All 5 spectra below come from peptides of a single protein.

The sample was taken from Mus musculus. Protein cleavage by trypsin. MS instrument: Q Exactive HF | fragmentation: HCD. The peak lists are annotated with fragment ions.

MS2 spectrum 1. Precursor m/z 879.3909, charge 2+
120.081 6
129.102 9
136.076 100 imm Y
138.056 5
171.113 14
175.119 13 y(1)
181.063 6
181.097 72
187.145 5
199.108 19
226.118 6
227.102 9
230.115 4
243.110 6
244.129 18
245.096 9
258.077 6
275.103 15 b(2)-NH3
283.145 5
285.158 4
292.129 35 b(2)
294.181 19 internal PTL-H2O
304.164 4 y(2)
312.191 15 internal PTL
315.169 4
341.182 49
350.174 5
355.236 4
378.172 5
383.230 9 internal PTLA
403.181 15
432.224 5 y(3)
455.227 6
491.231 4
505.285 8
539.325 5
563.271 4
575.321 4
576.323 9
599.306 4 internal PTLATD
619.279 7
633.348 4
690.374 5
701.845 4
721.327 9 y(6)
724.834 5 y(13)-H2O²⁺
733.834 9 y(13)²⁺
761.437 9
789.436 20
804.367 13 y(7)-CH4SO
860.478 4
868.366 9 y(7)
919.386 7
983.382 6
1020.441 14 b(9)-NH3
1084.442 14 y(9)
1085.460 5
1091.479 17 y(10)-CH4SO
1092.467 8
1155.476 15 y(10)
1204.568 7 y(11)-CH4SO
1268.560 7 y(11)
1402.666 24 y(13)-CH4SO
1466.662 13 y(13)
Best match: YQPTLATDM(ox)GTMQER (0.90)

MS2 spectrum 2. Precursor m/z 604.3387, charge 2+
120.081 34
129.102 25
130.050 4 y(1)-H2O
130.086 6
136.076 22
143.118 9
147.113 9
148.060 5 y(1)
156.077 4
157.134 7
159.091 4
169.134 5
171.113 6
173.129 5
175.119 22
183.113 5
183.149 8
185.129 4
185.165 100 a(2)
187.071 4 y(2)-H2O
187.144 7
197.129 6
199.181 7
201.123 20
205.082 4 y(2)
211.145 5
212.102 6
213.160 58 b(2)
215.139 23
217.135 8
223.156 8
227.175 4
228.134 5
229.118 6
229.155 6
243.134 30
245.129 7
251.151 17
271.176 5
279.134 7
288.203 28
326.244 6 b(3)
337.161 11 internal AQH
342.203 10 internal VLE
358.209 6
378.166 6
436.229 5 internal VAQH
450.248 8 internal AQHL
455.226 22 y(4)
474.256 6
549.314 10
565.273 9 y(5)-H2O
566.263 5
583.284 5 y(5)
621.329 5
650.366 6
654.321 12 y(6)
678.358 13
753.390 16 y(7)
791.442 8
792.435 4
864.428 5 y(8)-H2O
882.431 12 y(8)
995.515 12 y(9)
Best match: LVLEVAQHLGE (0.99)

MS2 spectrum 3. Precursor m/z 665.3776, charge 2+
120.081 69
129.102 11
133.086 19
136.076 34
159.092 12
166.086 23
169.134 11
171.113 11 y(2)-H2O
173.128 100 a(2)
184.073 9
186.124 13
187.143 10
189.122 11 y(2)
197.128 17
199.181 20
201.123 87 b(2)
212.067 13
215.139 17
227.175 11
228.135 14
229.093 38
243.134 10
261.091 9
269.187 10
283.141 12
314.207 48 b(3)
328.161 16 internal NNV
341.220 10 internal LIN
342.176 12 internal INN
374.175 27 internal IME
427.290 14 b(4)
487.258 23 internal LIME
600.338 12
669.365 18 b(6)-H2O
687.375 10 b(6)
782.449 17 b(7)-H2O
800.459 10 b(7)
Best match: TVLIMELINNVA (0.99)

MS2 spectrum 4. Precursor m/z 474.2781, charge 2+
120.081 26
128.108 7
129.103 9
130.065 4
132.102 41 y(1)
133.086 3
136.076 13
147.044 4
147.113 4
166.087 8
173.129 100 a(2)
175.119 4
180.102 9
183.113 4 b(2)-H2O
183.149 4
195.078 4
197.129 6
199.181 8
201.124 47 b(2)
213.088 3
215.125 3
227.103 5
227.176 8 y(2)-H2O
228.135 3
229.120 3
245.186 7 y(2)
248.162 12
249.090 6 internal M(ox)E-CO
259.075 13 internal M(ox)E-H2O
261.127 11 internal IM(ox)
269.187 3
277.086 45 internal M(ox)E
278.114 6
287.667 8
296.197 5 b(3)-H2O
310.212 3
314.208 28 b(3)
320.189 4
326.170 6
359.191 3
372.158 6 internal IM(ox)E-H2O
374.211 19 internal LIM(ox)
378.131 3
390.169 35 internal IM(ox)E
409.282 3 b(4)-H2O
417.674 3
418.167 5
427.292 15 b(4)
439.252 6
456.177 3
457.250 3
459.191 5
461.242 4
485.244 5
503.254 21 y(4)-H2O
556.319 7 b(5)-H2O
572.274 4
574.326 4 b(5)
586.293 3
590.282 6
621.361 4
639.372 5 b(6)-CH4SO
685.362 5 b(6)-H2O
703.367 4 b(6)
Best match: TVLIM(ox)ELI (0.99)

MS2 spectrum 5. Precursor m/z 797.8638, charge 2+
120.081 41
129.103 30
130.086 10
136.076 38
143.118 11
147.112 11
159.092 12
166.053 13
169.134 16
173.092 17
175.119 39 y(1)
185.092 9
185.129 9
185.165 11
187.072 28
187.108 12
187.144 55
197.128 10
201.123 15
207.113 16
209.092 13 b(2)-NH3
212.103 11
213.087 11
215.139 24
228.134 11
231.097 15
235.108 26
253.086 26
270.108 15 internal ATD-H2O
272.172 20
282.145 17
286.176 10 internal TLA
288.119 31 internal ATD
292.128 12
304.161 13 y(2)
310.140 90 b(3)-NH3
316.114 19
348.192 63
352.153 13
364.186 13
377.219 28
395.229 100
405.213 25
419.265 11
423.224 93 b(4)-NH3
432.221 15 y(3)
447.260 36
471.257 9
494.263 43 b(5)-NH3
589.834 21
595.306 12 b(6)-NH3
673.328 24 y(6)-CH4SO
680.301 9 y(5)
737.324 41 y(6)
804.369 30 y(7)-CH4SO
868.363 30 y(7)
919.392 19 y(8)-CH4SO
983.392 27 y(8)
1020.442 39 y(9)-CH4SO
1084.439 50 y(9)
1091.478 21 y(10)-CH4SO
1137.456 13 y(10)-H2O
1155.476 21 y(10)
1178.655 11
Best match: QPTLATDMGTM(ox)QER (0.99)

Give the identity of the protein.
ATP synthase F(1) complex catalytic subunit beta, mitochondrial (Atp5f1b, P56480).

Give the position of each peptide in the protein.
LVLEVAQHLGE (95-105), TVLIMELI (213-220), TVLIMELINNVA (213-224), YQPTLATDMGTMQER (331-345), QPTLATDMGTMQER (332-345).

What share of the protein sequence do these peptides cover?
In residues: 38 of 529, or 7%.